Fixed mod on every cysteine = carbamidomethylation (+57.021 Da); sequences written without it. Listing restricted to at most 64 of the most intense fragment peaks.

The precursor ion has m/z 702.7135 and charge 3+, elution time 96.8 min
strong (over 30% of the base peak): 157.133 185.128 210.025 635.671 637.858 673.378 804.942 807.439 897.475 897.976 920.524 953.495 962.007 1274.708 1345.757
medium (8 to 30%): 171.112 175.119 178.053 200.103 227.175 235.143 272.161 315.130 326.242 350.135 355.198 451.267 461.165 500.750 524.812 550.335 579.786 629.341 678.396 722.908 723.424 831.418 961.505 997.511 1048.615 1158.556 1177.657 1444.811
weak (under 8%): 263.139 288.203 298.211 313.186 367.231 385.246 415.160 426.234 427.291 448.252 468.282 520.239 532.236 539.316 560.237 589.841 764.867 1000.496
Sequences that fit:
1) LAQGEYVAPEKIEQVYIR 0.99
Mods: none
Elemental formula: C96H152N24O29
Intensity explained: 68%
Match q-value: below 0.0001
Protein: Long-chain-fatty-acid--CoA ligase (acs-5, Q9XWD1)
Taxon: Caenorhabditis elegans
Residues whose order the peaks leave open: L1-A2, G4-Y6
Assigned peaks:
157.133,a2
171.112,internal VA
175.119,y1
185.128,b2
200.103,internal AQ
235.143,internal YV-CO
263.139,internal YV
288.203,y2
313.186,b3
315.130,internal QGE
350.135,internal GEY
355.198,internal PEK
426.234,internal APEK
451.267,y3
468.282,internal PEKI
520.239,internal EQVY
524.812,y8++
550.335,y4
629.341,y10-NH3++
637.858,y10++
673.378,y11++
678.396,y5
722.908,y12++
807.439,y6
897.475,y15++
897.976,y15++ iso1
920.524,y7
961.505,y16++
962.007,y16++ iso1
1048.615,y8
1177.657,y9
1274.708,y10
1345.757,y11
1444.811,y12

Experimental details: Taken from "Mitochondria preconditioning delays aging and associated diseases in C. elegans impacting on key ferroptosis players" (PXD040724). The sample originates from Caenorhabditis elegans. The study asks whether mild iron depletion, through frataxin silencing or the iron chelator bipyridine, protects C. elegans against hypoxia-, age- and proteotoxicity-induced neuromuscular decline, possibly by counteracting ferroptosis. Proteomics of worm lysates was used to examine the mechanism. Recorded for this sample: material: whole worms; extract: tryptic digest of worm lysate. The digesting enzyme was trypsin. Instrument for these spectra: Q Exactive.